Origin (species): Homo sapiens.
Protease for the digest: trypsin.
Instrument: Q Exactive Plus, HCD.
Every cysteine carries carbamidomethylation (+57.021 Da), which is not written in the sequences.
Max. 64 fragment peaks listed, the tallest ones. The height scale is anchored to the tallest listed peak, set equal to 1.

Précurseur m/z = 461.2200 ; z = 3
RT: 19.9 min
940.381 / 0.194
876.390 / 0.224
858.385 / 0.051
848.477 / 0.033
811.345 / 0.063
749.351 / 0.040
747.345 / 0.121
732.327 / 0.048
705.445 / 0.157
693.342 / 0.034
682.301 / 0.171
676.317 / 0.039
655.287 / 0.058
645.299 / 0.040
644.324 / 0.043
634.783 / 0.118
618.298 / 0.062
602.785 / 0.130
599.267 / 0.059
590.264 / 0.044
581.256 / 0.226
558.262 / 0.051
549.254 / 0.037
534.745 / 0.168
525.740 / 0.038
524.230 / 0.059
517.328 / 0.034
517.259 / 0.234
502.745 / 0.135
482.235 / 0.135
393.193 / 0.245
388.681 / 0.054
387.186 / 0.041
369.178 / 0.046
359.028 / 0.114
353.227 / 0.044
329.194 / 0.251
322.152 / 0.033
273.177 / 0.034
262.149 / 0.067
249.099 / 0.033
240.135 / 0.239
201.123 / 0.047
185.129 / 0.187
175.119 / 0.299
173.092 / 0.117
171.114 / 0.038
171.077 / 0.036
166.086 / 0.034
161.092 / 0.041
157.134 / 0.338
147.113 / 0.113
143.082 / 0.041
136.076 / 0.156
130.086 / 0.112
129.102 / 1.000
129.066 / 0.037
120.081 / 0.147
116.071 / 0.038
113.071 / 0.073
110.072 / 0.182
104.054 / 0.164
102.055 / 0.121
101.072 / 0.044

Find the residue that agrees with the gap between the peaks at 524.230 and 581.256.
Here the gap is 57.026, a match for glycine (G) with its residue mass of 57.021.

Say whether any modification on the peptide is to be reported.
Yes. Mods: oxidation on M11.

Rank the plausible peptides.
LAEKEETGMAM[+15.9949]R - confident

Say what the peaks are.
immonium E = 102.055 | immonium M = 104.054 | a2 = 157.134 | y1 = 175.119 | b2 = 185.129 | y2 = 322.152 | y3-CH4SO = 329.194 | internal EKE-H2O = 369.178 | internal EKE = 387.186 | y3 = 393.193 | y9-CH4SO++ = 502.745 | y5-CH4SO = 517.259 | y4 = 524.230 | y9-H2O++ = 525.740 | y9++ = 534.745 | y5 = 581.256 | y10-H2O++ = 590.264 | y10++ = 599.267 | y11-CH4SO++ = 602.785 | y11++ = 634.783 | y6 = 682.301 | y7-CH4SO = 747.345 | y7 = 811.345 | y8-CH4SO = 876.390 | y8 = 940.381